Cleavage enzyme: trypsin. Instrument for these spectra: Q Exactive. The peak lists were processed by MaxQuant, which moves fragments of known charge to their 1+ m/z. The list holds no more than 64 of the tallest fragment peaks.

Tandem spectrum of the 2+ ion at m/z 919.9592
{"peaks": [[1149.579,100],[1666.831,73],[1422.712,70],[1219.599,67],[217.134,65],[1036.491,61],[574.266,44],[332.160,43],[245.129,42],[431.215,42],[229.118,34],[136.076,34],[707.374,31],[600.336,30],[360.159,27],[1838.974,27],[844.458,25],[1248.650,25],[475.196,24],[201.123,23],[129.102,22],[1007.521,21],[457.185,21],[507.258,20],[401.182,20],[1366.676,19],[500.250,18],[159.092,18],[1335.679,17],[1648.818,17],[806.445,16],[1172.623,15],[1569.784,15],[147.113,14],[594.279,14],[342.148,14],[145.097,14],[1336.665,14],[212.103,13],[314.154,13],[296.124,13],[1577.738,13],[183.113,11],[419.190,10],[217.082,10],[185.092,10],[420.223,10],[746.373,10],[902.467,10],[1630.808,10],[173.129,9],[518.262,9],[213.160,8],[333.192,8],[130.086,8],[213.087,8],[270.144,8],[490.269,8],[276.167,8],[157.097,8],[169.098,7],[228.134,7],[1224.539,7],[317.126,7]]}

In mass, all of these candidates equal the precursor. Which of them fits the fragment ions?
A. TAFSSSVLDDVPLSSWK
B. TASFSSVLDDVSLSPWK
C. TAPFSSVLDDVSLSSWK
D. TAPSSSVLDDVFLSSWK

Option C, TAPFSSVLDDVSLSSWK. Matched b and y ions stand at 6 for A, 3 for B, 15 for C and 8 for D.

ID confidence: almost certain
Fragment annotation:
129.102,y1-H2O
130.086,y1-NH3
145.097,a2
147.113,y1
159.092,imm(W)
169.098,AP internal
173.129,SL-CO internal
183.113,SL-H2O internal
201.123,SL internal
213.160,VL internal
217.134,PF-CO internal
229.118,LD internal
245.129,PF internal
270.144,b3
332.160,PFS internal
333.192,y2
419.190,PFSS internal
420.223,y3
507.258,y4
518.262,PFSSV internal
707.374,y6
806.445,y7
1036.491,y9
1149.579,y10
1219.599,b12
1248.650,y11
1335.679,y12
1422.712,y13
1569.784,y14
1648.818,y15-H2O
1666.831,y15